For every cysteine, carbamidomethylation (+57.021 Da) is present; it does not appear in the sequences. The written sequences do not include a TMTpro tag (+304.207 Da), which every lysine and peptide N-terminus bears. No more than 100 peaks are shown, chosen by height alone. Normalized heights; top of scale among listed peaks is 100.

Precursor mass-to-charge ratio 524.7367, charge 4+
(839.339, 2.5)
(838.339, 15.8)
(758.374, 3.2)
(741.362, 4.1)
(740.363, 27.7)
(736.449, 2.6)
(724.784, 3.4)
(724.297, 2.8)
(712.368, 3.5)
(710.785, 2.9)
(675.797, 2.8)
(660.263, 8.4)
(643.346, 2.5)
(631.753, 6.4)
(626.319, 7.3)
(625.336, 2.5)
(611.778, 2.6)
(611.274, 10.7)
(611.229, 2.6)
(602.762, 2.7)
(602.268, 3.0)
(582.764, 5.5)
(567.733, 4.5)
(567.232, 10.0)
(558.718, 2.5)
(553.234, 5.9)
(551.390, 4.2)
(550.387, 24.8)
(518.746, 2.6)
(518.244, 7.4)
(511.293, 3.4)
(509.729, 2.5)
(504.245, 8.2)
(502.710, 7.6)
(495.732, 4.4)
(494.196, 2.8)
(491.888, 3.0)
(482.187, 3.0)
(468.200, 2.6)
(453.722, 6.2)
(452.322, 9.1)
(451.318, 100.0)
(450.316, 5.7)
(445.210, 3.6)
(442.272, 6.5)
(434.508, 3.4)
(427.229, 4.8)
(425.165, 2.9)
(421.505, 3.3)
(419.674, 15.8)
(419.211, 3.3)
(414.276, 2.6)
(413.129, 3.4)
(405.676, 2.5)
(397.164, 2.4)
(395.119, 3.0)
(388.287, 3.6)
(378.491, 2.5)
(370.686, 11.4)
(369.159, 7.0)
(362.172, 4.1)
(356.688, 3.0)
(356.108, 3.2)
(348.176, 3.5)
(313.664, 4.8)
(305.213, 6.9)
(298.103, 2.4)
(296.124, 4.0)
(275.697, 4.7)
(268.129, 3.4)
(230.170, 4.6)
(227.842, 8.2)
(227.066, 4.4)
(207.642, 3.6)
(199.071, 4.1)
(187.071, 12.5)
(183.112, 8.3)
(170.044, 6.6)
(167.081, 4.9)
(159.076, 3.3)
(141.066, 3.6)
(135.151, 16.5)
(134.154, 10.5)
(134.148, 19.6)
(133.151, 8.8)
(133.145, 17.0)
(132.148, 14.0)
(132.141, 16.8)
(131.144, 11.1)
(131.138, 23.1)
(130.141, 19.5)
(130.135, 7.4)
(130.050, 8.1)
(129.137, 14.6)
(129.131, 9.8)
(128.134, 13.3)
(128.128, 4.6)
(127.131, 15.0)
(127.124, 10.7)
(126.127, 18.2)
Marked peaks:
451.32 → y1
740.36 → b4-98
550.39 → y2
131.14 → reporter ion
134.15 → reporter ion
130.14 → reporter ion
126.13 → reporter ion
133.15 → reporter ion
132.14 → reporter ion
135.15 → reporter ion
838.34 → b4
419.67 → b4^2
127.13 → reporter ion
129.14 → reporter ion
132.15 → reporter ion
128.13 → reporter ion
187.07 → int EG
370.69 → b4-98^2
131.14 → reporter ion
127.12 → reporter ion
134.15 → reporter ion
567.23 → b7-98^2
129.13 → reporter ion
452.32 → y1 M+1
133.15 → reporter ion
660.26 → b9-98^2
502.71 → b6-98^2
130.14 → reporter ion
626.32 → b3-98
305.21 → cleaved tag
442.27 → b1
631.75 → b8-98^2
313.66 → b3-98^2
275.70 → y2^2
128.13 → reporter ion
567.73 → b7-98^2 M+1
551.39 → y2 M+1
741.36 → b4-98 M+1
511.29 → b2-98
724.78 → b10-98^2
159.08 → int EG-28
419.21 → b5-98^2
724.30 → b3
468.20 → b5^2
414.28 → a1
736.45 → y4
839.34 → b4 M+1
Best match: HS[Phospho]DNPS[Phospho]EEGEVK (almost certain, 99%)
Elemental formula: C69[13C]14H134N18[15N]4O36P2
Monoisotopic mass: 2094.9157 Da
Precursor error: +0.9 ppm
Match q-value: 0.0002
Protein's organism: Homo sapiens
Precursor neutral mass: 2094.918 Da
Order taken from the database: S2-D3, S6-E8, G9-E10

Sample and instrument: Source species: Homo sapiens. Conditions of this sample: method: TMTpro 18-plex, Orbitrap HCD MS2. Enzyme used for proteolysis: trypsin. Which fragmentation method? HCD.